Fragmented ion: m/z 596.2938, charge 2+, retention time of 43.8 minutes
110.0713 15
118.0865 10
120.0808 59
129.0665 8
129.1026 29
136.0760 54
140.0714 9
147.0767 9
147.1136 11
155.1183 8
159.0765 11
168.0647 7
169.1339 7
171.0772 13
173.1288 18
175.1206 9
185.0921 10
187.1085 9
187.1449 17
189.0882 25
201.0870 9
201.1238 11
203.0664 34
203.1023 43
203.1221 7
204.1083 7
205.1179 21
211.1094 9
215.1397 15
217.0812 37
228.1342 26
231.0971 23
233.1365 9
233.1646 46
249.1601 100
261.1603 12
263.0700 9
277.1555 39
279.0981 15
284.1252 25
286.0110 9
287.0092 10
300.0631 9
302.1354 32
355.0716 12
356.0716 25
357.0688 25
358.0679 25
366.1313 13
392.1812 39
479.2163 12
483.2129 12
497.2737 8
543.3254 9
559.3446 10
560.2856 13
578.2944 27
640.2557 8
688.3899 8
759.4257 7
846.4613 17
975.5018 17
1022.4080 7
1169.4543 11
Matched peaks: 129.10 [y1-H2O], 147.11 [y1], 189.09 [a2], 217.08 [b2], 559.34 [y5], 688.39 [y6], 759.43 [y7], 846.46 [y8], 975.50 [y9]
Sequences that fit:
* TDESAEGIELK	0.90
Mods: none
Molecular formula: C49H82N12O22
Calculated monoisotopic mass: 1190.5667 Da
Protein: Large neutral amino acids transporter small subunit 2 (slc7a8a, E7EXU6)
Measured neutral mass: 1190.573 Da
Residues whose order the peaks leave open: T1-D2, G7-L10

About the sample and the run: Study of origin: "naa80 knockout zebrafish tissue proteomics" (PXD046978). The sample was prepared from Danio rerio. Conditions of this sample: material: gut; genotype: wild type. The protease used was trypsin. Peptides were fragmented with HCD and the spectra were recorded on Orbitrap Exploris 480.